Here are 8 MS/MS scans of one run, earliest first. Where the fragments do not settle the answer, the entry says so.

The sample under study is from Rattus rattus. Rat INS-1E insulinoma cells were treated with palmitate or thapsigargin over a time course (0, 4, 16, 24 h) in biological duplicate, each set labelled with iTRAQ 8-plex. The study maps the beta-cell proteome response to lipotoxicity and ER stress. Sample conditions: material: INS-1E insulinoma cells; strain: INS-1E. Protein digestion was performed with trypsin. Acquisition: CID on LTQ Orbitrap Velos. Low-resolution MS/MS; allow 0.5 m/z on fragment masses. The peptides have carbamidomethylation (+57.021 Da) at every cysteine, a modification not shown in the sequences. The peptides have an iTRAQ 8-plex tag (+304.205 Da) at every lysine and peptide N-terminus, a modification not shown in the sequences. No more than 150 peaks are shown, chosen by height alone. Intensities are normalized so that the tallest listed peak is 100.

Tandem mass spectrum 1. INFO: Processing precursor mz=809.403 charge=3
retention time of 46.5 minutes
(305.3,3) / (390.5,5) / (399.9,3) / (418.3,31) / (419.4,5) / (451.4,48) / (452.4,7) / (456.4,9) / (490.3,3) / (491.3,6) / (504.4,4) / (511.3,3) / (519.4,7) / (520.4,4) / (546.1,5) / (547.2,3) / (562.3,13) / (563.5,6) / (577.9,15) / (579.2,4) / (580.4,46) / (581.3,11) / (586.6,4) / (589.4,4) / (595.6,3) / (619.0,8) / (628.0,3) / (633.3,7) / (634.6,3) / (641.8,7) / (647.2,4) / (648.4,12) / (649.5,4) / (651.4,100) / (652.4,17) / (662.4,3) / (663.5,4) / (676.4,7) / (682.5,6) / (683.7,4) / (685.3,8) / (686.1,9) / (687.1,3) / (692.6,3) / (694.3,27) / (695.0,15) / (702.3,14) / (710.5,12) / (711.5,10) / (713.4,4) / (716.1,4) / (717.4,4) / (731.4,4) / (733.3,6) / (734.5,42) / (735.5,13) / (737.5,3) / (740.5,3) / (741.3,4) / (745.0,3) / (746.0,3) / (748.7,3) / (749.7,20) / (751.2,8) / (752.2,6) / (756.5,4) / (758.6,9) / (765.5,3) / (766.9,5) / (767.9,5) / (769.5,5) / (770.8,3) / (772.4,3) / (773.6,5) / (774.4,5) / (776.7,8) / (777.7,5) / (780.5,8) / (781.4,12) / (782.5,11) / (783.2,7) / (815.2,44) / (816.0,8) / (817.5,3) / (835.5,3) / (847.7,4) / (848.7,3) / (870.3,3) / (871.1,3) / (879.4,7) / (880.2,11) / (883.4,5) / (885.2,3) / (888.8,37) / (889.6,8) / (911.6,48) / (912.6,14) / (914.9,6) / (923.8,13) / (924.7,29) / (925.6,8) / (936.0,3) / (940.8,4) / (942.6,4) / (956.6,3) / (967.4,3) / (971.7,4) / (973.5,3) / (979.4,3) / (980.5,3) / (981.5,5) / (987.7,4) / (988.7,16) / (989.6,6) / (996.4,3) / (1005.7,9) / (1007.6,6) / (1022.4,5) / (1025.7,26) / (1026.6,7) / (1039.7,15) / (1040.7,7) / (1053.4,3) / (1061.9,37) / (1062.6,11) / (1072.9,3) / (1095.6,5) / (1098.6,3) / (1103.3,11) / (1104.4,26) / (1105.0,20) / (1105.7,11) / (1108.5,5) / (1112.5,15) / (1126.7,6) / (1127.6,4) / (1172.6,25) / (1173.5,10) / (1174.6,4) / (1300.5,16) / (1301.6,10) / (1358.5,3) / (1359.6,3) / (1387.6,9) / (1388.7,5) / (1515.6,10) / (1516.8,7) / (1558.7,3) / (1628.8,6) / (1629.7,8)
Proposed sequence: LTEM[Dioxidation]ETMQSQLM[Oxidation]AEK (0.55); alternatively LTEMETM[Dioxidation]QSQLM[Oxidation]AEK (0.30); alternatively something else (0.15)
Positional isomers that this scan does not fully resolve.
Precursor neutral mass: 2425.187 Da
Explained peaks (first sequence): 418.3 b1; 419.4 b1 isotope; 451.4 y1; 452.4 y1 isotope; 456.4 y5++; 519.4 b2; 562.3 y2-H2O; 577.9 b7-H2O++; 580.4 y2; 581.3 y2 isotope; 619.0 y8-H2O++; 628.0 y8++; 648.4 b3; 649.5 b3 isotope; 651.4 y3; 652.4 y3 isotope; 694.3 b9++; 758.6 b10++; 780.5 y4-H2O; 781.4 y4-NH3; 815.2 b11++; 888.8 b12++; 911.6 y5; 912.6 y5 isotope; 988.7 b14++; 1039.7 y6; 1040.7 y6 isotope; 1126.7 y7; 1127.6 y7 isotope; 1172.6 b7; 1173.5 b7 isotope; 1300.5 b8; 1301.6 b8 isotope; 1387.6 b9; 1388.7 b9 isotope; 1515.6 b10; 1516.8 b10 isotope; 1628.8 b11; 1629.7 b11 isotope

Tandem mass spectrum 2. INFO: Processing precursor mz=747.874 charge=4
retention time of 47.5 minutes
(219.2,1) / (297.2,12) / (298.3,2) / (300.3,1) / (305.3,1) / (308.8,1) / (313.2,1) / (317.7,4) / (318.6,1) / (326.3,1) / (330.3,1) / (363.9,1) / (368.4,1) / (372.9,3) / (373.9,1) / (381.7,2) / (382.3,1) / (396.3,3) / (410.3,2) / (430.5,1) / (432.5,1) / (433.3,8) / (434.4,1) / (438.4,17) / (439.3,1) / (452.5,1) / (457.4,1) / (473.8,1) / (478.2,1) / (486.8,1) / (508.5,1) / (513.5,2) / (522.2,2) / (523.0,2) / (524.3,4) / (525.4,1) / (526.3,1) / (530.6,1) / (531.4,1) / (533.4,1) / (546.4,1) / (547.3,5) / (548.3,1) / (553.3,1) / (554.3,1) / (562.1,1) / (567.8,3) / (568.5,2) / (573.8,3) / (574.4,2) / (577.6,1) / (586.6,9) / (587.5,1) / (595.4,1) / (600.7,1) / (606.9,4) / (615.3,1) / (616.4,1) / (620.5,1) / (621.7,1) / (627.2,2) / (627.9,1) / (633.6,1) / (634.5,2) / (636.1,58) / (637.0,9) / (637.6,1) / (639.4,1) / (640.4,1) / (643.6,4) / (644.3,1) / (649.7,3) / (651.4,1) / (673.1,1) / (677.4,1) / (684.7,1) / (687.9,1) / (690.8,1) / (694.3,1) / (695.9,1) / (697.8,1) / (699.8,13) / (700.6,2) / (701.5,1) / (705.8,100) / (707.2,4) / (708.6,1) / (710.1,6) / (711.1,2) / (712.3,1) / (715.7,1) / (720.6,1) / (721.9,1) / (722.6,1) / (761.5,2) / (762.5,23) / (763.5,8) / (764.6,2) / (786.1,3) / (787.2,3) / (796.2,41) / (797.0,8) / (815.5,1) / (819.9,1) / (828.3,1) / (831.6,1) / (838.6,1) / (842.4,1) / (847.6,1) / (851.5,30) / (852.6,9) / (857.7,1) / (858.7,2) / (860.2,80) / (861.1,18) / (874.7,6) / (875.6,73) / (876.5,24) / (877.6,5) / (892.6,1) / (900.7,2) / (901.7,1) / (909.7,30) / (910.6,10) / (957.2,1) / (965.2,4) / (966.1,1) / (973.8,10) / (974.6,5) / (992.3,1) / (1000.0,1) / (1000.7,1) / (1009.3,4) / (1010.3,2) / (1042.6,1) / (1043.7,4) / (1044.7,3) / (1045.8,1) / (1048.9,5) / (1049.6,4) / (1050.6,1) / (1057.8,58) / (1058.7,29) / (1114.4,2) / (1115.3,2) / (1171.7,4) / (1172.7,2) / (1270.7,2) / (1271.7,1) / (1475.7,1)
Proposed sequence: QNSQLPAQVQN[Deamidated]GPSQEEM[Oxidation]EIQRR (0.60); alternatively QNSQLPAQVQNGPSQEEM[Oxidation]EIQ[Deamidated]RR (0.05); alternatively QNSQLPAQVQN[Deamidated]GP[Oxidation]SQEEMEIQRR (0.05); alternatively something else (0.30)
Positional isomers that this scan does not fully resolve.
Precursor neutral mass: 2987.467 Da
Explained peaks (first sequence): 433.3 b1; 434.4 b1 isotope; 438.4 b5++; 547.3 b2; 548.3 b2 isotope; 573.8 y14+++; 586.6 b8++; 606.9 y15+++; 636.1 b9++; 705.8 y18+++; 710.1 y11++; 762.5 b4; 763.5 b4 isotope; 796.2 y13++; 860.2 y14++; 875.6 b5; 876.5 b5 isotope; 909.7 y15++; 973.8 y16++; 1009.3 y17++; 1043.7 b7; 1044.7 b7 isotope; 1057.8 y18++; 1114.4 y19++; 1171.7 b8; 1172.7 b8 isotope

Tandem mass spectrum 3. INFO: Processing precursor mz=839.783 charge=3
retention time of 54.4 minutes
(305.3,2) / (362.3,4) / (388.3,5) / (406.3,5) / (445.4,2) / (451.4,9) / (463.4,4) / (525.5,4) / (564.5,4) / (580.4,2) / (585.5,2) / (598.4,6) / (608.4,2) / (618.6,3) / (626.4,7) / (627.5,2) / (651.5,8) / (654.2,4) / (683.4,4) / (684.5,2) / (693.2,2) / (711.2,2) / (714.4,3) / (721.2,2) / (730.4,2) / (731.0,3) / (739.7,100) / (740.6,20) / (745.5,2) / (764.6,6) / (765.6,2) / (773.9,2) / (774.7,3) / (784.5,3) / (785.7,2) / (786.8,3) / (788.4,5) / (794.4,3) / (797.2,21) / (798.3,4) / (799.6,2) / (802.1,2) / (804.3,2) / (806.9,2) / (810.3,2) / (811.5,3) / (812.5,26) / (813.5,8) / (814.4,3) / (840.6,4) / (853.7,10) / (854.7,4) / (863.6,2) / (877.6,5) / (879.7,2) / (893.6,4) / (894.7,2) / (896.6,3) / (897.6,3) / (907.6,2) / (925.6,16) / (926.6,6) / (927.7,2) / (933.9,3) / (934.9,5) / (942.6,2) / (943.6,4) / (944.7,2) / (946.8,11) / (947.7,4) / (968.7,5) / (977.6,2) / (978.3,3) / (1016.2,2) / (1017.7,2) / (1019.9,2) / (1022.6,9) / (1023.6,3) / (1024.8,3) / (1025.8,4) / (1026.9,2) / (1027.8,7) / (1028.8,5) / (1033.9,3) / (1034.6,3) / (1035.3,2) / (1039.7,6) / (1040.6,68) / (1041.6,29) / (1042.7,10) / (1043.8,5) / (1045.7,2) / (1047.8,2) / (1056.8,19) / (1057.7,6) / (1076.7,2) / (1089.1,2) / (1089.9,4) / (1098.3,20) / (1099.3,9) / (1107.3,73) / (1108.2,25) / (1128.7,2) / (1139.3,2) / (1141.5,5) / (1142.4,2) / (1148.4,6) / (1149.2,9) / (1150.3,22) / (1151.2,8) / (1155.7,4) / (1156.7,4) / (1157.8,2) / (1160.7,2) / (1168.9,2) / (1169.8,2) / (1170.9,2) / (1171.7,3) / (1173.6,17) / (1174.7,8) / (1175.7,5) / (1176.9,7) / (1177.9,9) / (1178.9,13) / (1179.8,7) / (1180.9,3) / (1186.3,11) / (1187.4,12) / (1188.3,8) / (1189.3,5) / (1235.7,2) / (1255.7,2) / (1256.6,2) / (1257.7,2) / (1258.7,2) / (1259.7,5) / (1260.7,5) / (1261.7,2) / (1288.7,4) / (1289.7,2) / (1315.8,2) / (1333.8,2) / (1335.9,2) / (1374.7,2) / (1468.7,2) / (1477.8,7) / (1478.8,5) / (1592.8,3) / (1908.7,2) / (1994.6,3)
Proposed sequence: TGYGEIN[Deamidated]GNAGEREISLK (0.95)
Modifications: deamidation on N7
Theoretical neutral mass: 2516.3332 Da
Precursor neutral mass: 2516.327 Da
Explained peaks: 406.3 b1; 445.4 b2-H2O; 451.4 y1; 463.4 b2; 564.5 y2; 598.4 a3; 626.4 b3; 627.5 b3 isotope; 651.5 y3; 654.2 y9++; 739.7 y11++; 764.6 y4; 765.6 y4 isotope; 797.2 y12++; 812.5 b5; 813.5 b5 isotope; 853.7 y13++; 877.6 b14++; 893.6 y5; 894.7 y5 isotope; 907.6 b6-H2O; 925.6 b6; 926.6 b6 isotope; 946.8 y15++; 977.6 b16++; 1022.6 b7-H2O; 1040.6 b7; 1041.6 b7 isotope; 1056.8 y17++; 1178.9 y7; 1179.8 y7 isotope

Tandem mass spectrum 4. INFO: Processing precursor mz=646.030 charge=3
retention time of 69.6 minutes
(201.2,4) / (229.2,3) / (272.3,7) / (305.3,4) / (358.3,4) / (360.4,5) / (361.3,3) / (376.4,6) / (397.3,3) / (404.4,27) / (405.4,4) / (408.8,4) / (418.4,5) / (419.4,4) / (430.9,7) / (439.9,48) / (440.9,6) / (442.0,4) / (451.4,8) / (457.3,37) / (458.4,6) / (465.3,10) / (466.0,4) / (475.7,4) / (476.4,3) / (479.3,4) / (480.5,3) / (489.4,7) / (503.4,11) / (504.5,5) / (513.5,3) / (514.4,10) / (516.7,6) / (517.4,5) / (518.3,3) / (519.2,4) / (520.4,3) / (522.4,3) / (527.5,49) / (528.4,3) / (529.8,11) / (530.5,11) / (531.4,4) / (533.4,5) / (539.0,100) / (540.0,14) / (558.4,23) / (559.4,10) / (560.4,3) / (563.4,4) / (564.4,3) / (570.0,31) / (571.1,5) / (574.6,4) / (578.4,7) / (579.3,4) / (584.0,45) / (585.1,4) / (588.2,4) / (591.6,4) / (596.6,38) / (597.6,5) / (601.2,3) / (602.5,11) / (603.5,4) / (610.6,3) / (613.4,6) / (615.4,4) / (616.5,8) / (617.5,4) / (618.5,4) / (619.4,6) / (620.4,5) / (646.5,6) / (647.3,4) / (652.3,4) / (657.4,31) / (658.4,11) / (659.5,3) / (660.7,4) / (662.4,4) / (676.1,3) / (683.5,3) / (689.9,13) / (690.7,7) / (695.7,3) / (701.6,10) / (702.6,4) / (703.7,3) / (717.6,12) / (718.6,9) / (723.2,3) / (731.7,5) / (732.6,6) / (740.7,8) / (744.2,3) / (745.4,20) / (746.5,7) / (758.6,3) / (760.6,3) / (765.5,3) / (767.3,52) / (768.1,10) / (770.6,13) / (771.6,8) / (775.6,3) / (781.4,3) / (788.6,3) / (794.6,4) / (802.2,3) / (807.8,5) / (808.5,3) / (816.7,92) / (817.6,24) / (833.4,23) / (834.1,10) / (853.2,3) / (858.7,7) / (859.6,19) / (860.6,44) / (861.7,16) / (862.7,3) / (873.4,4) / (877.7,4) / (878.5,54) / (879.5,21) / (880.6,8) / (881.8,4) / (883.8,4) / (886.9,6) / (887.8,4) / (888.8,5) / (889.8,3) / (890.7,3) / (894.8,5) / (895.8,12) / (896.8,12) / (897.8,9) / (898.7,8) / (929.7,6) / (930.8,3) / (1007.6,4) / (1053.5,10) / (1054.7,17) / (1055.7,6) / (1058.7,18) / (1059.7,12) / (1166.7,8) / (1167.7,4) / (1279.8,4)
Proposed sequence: VVLEDGNLLVTPGAGR, carrying a sodium ion in place of a proton (+21.982 Da) at an undetermined site (0.90)
Precursor neutral mass: 1935.068 Da
Explained peaks: 376.4 a1; 404.4 b1; 405.4 b1 isotope; 457.3 y5; 458.4 y5 isotope; 503.4 b2; 504.5 b2 isotope; 527.5 b7++ or y11++; 558.4 y6; 559.4 y6 isotope; 584.0 b8++; 596.6 y12++; 616.5 b3; 657.4 y7; 658.4 y7 isotope; 689.9 b10++; 717.6 y14++ or a4; 767.3 y15++; 770.6 y8; 771.6 y8 isotope; 1053.5 b7; 1054.7 y11; 1055.7 y11 isotope; 1166.7 b8; 1167.7 b8 isotope; 1279.8 b9

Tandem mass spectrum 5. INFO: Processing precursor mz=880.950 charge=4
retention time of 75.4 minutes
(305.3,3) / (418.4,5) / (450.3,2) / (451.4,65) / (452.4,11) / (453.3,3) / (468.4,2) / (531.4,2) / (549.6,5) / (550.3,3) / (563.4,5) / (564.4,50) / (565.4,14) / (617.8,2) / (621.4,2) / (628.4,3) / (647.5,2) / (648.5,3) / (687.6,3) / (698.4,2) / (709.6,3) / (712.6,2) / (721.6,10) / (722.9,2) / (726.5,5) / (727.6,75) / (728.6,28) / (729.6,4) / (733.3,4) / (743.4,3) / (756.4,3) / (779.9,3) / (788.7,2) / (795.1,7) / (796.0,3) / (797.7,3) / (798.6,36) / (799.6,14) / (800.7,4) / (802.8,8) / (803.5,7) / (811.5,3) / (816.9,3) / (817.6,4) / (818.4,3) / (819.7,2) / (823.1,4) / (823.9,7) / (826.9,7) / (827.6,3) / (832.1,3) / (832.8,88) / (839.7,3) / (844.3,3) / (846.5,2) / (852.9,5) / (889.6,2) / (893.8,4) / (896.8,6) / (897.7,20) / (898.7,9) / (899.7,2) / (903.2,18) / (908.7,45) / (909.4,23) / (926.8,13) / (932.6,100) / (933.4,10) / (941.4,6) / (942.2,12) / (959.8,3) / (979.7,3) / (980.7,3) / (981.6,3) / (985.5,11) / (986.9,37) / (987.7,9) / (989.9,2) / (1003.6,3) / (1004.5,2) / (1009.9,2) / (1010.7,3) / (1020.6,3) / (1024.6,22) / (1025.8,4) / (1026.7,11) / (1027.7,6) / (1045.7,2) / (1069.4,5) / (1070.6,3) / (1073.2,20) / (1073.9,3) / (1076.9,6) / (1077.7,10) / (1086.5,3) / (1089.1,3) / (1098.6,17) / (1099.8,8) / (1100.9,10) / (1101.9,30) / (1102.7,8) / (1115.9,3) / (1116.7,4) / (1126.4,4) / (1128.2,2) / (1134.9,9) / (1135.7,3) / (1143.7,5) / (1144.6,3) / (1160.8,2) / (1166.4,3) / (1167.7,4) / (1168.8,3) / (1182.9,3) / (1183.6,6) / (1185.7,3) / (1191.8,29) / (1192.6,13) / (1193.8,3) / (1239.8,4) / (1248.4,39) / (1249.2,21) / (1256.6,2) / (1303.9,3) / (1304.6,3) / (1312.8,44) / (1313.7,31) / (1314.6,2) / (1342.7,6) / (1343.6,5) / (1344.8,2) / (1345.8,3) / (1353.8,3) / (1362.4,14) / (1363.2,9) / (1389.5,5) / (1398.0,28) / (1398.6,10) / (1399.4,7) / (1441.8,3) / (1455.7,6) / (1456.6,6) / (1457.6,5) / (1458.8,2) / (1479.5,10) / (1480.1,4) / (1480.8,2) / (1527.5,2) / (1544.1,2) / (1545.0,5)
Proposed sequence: YW[Dioxidation]GEIISQQYNYDRDNIEVAYLK (0.85); alternatively something else (0.15)
Modifications: dioxidation on W2
Theoretical neutral mass: 3519.7772 Da
Precursor neutral mass: 3519.771 Da
Explained peaks: 451.4 y1; 452.4 y1 isotope; 468.4 b1; 564.4 y2; 565.4 y2 isotope; 721.6 b9++; 727.6 y3; 728.6 y3 isotope; 743.4 b3; 798.6 y4; 799.6 y4 isotope; 897.7 y5; 898.7 y5 isotope; 932.6 b12-H2O++; 985.5 b5; 1026.7 y6; 1027.7 y6 isotope; 1098.6 b6; 1134.9 b15++; 1167.7 b7-H2O; 1185.7 b7; 1191.8 b16++; 1248.4 b17++; 1312.8 b18++; 1362.4 b19++; 1398.0 b20++; 1441.8 b9; 1479.5 b21++

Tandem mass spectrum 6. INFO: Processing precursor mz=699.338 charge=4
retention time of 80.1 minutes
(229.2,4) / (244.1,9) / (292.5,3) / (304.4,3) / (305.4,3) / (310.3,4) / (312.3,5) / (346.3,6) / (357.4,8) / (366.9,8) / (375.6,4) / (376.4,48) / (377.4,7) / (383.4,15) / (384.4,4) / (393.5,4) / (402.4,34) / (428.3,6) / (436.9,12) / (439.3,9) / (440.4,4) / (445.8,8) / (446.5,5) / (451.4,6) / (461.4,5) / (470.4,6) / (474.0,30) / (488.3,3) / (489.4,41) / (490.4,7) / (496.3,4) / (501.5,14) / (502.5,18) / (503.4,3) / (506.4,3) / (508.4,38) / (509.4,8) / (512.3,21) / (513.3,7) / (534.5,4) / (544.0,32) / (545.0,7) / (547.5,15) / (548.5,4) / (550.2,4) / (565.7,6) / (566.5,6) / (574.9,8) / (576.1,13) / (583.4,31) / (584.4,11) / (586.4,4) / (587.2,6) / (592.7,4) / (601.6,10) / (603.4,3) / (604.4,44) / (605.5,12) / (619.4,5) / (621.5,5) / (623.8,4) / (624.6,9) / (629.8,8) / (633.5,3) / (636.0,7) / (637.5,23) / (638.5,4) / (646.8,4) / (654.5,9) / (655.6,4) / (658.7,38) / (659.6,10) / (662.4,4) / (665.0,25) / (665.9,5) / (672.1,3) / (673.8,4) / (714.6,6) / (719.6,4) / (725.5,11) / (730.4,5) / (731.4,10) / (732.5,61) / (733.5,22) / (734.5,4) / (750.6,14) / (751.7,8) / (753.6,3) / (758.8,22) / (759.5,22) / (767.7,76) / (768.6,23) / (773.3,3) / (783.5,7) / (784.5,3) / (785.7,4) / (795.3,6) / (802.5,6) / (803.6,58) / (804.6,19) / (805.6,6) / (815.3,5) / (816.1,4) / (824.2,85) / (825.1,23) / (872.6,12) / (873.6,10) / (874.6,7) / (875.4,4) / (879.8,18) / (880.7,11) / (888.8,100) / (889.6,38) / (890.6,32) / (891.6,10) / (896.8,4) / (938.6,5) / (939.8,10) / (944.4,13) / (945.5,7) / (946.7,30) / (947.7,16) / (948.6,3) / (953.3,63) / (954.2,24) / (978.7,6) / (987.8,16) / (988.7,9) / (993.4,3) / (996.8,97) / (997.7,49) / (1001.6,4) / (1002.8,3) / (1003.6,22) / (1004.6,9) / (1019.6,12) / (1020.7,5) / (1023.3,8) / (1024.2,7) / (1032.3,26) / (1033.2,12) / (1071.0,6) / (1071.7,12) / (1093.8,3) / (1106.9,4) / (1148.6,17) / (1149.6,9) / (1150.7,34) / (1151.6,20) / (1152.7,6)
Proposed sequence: ALDQASEEIW[Dioxidation]NDFREAAEAHR (0.90)
Modifications: dioxidation on W10
Theoretical neutral mass: 2793.3261 Da
Precursor neutral mass: 2793.323 Da
Explained peaks: 312.3 y2; 376.4 b1; 377.4 b1 isotope; 383.4 y3; 384.4 y3 isotope; 461.4 a2; 489.4 b2; 490.4 b2 isotope; 512.3 y4; 513.3 y4 isotope; 583.4 y5; 584.4 y5 isotope; 586.4 b3-H2O; 601.6 y10++; 604.4 b3; 605.5 b3 isotope; 654.5 y6; 655.6 y6 isotope; 658.7 y11++; 665.0 y16+++; 714.6 b4-H2O; 731.4 y18+++ or b10-H2O++; 732.5 b4; 733.5 b4 isotope; 767.7 y12++; 783.5 y7; 784.5 y7 isotope; 803.6 b5; 804.6 b5 isotope; 824.2 y13++; 872.6 b6-H2O; 888.8 y14++; 953.3 y15++; 996.8 y16++; 1001.6 b7-H2O; 1019.6 b7; 1020.7 b7 isotope; 1032.3 y17++; 1148.6 b8; 1149.6 b8 isotope

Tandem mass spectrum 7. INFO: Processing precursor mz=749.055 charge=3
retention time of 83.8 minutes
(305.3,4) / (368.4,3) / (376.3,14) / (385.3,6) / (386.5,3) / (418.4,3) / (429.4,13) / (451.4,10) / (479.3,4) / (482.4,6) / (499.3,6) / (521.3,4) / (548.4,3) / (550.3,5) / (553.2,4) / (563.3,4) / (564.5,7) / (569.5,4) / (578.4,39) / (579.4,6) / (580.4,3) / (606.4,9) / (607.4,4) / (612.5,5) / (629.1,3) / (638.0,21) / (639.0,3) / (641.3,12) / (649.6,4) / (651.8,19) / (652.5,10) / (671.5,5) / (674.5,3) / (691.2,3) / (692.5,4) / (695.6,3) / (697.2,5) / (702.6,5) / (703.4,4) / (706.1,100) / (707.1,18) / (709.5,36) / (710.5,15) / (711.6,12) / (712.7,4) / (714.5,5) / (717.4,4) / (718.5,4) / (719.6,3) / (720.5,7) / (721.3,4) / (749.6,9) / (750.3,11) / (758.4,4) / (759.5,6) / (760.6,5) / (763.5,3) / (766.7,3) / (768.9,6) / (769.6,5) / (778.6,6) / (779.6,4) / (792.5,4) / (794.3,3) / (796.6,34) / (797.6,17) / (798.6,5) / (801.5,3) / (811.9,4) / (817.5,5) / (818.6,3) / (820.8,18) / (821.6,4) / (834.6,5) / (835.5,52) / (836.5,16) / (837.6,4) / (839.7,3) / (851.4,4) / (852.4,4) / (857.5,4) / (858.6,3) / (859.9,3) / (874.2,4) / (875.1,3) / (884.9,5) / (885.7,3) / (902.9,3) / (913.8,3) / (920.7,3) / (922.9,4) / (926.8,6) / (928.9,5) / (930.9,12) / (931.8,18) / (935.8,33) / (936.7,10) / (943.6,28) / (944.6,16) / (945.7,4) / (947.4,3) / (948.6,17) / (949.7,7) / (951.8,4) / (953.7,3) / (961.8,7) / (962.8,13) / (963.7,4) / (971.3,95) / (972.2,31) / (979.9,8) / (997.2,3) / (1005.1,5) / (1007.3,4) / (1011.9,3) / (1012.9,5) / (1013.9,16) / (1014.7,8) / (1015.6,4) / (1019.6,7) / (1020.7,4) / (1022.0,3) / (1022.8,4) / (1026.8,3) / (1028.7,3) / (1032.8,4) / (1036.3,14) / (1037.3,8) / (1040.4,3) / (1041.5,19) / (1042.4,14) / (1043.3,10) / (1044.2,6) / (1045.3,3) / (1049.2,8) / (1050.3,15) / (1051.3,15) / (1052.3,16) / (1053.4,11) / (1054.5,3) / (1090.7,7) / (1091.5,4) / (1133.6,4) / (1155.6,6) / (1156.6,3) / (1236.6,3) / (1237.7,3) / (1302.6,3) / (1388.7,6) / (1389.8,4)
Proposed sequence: ATENDIANFFSPLNPIR and a sodium ion in place of a proton (+21.982 Da), position not fixed by the fragments (0.90)
Precursor neutral mass: 2244.143 Da
Explained peaks: 376.3 b1; 385.3 y3; 429.4 b5++; 499.3 y4; 578.4 a3 or b8++; 606.4 b3; 607.4 b3 isotope; 612.5 y5; 651.8 b9++; 709.5 y6; 710.5 y6 isotope; 720.5 b4; 721.3 b4 isotope; 796.6 y7; 797.6 y7 isotope; 820.8 y14++; 857.5 b5; 930.9 b14++; 935.8 y16++; 943.6 y8; 944.6 y8 isotope; 1036.3 b16++; 1041.5 b7; 1042.4 b7 isotope; 1090.7 y9; 1091.5 y9 isotope; 1155.6 b8; 1156.6 b8 isotope; 1302.6 b9; 1388.7 y12; 1389.8 y12 isotope

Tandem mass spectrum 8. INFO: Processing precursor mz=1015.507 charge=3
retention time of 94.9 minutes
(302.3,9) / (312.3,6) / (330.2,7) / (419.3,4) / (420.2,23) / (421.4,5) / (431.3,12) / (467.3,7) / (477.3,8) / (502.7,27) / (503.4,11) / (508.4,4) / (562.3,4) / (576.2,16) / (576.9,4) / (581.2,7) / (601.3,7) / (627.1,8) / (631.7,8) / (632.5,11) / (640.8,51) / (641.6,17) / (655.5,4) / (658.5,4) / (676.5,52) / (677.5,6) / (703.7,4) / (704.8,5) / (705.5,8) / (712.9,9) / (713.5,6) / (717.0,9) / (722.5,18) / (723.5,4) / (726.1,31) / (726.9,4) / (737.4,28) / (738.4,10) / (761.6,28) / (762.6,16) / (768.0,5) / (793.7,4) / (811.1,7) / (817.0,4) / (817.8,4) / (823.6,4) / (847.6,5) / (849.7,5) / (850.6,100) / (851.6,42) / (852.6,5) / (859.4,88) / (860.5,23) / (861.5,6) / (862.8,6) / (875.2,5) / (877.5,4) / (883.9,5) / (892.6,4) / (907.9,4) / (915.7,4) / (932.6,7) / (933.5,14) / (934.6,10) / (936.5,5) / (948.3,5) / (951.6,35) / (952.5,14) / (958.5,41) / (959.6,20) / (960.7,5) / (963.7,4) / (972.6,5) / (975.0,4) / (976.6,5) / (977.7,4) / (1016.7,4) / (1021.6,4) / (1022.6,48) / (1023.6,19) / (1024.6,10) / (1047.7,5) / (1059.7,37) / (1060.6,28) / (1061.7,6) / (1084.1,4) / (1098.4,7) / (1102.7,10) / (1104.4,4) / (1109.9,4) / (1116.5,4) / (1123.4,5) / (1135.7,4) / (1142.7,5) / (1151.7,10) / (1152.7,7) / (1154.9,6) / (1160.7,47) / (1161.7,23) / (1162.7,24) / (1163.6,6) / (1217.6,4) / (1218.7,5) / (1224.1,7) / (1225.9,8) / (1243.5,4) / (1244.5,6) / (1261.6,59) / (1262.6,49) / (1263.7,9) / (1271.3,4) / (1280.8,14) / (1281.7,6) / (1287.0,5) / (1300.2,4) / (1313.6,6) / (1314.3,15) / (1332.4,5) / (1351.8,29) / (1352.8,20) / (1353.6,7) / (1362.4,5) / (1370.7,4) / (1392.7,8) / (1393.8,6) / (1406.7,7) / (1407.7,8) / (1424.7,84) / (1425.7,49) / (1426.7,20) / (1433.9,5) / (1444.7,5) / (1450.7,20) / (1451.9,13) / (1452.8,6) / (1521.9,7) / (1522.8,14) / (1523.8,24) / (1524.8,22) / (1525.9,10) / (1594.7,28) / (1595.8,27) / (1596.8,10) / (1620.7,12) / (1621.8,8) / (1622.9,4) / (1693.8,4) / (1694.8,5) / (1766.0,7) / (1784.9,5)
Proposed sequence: DGPYITAEEAVAVYTTTVHW[Dioxidation]LESR (0.85); alternatively something else (0.15)
Modifications: dioxidation on W20
Theoretical neutral mass: 3043.5081 Da
Precursor neutral mass: 3043.499 Da
Explained peaks: 420.2 b1; 477.3 b2; 640.8 b9++; 676.5 b10++; 712.9 y11++; 722.5 y5; 723.5 y5 isotope; 726.1 b11++; 737.4 b4; 738.4 b4 isotope; 761.6 b12++; 811.1 b13++; 847.6 y14++; 850.6 b5; 851.6 b5 isotope; 859.4 y6; 860.5 y6 isotope; 933.5 b6-H2O; 934.6 b6-H2O isotope; 951.6 b6; 952.5 b6 isotope; 958.5 y7; 959.6 y7 isotope; 1022.6 b7; 1023.6 b7 isotope; 1047.7 y18++; 1059.7 y8; 1060.6 y8 isotope; 1151.7 b8; 1152.7 b8 isotope; 1160.7 y9; 1161.7 y9 isotope; 1261.6 y10; 1262.6 y10 isotope; 1271.3 b20++; 1280.8 b9; 1281.7 b9 isotope; 1351.8 b10; 1352.8 b10 isotope; 1406.7 y11-H2O; 1407.7 y11-NH3; 1424.7 y11; 1425.7 y11 isotope; 1450.7 b11; 1451.9 b11 isotope; 1521.9 b12; 1523.8 y12; 1524.8 y12 isotope; 1594.7 y13; 1595.8 y13 isotope